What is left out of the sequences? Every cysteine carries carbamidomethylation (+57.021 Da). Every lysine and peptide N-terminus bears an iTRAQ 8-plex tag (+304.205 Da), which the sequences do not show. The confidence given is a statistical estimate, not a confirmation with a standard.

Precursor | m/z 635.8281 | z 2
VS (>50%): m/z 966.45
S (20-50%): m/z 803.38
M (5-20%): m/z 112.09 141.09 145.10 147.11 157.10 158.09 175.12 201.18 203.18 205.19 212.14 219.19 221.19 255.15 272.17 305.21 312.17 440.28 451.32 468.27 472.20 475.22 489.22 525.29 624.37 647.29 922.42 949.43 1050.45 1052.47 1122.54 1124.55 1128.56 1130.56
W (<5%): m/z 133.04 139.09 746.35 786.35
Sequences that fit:
1. YGVGTCGPR (99%)
Calculated monoisotopic mass: 1269.6443 Da
Error: -2.1 ppm
Intensity explained: 38%
Bonds covered: 6 of 8
Observed mass: 1269.642 Da
Residues whose order the peaks leave open: G4-T5, C6-G7
Interpreted peaks: 112.09 -> immonium R-NH3, 133.04 -> immonium C(cam), 158.09 -> y1-NH3, 175.12 -> y1, 255.15 -> y2-NH3, 272.17 -> y2, 312.17 -> y3-NH3, 440.28 -> a1, 468.27 -> b1, 472.20 -> y4-NH3, 489.22 -> y4, 525.29 -> b2, 624.37 -> b3, 647.29 -> y6, 746.35 -> y7, 786.35 -> y8-NH3, 803.38 -> y8

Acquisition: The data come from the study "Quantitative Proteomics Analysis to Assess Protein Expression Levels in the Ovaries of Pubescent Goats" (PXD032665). Sample organism: Capra hircus. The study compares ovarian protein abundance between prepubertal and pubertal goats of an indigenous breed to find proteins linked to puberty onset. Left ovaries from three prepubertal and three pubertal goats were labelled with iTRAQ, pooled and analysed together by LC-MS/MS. Ovarian proteins extracted, trypsin digested, iTRAQ labelled and pooled; Easy-nLC 1200 C18 nano-LC (60 min gradient) coupled to Orbitrap Exploris 480, nano-ESI positive, data-dependent acquisition with HCD. Enzyme: trypsin.